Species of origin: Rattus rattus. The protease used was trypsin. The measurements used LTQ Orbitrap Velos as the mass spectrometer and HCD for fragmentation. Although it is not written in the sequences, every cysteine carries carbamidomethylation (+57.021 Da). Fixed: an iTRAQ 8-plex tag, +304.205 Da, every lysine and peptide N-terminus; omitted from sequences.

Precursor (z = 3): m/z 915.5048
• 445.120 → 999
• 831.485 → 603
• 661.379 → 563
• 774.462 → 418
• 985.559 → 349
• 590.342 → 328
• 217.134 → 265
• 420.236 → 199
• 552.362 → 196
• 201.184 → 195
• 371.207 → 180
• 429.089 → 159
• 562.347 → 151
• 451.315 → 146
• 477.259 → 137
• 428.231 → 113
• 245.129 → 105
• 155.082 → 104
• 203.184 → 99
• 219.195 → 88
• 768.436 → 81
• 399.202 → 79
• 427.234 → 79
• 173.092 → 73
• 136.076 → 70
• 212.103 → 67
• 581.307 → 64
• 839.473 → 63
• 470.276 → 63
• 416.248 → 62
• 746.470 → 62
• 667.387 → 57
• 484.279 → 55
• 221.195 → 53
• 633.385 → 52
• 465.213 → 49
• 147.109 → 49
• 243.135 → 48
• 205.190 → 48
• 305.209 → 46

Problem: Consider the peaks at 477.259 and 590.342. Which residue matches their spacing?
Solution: That is a gap of 113.083, so it matches leucine or isoleucine (L/I) (residue mass 113.084).

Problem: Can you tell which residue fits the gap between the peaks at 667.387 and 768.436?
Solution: Here the gap is 101.049, a match for threonine (T) with its residue mass of 101.048.

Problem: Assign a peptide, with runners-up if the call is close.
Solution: DGLALGPGPFVTALEYATDTK, probability 0.99

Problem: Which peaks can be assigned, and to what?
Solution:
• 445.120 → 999 ?
• 831.485 → 603 b6
• 661.379 → 563 b4
• 774.462 → 418 b5
• 985.559 → 349 b8
• 590.342 → 328 b3
• 217.134 → 265 int PF-CO
• 420.236 → 199 b1
• 552.362 → 196 y2
• 201.184 → 195 ?
• 371.207 → 180 ?
• 429.089 → 159 ?
• 562.347 → 151 a3
• 451.315 → 146 y1
• 477.259 → 137 b2
• 428.231 → 113 ?
• 245.129 → 105 int PF
• 155.082 → 104 int GP
• 203.184 → 99 ?
• 219.195 → 88 ?
• 768.436 → 81 y4
• 399.202 → 79 int PGPF
• 427.234 → 79 ?
• 173.092 → 73 int TA
• 136.076 → 70 imm(Y)
• 212.103 → 67 int GPG
• 581.307 → 64 ?
• 839.473 → 63 y5
• 470.276 → 63 ?
• 416.248 → 62 ?
• 746.470 → 62 a5
• 667.387 → 57 y3
• 484.279 → 55 ?
• 221.195 → 53 ?
• 633.385 → 52 a4
• 465.213 → 49 ?
• 147.109 → 49 ?
• 243.135 → 48 int LE
• 205.190 → 48 ?
• 305.209 → 46 whole tag

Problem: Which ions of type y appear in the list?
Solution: y1, y2, y3, y4 and y5.

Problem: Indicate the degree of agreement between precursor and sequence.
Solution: The calculated m/z is 915.5037, so the error is +1.2 ppm.

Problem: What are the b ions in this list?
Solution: b1, b2, b3, b4, b5, b6 and b8.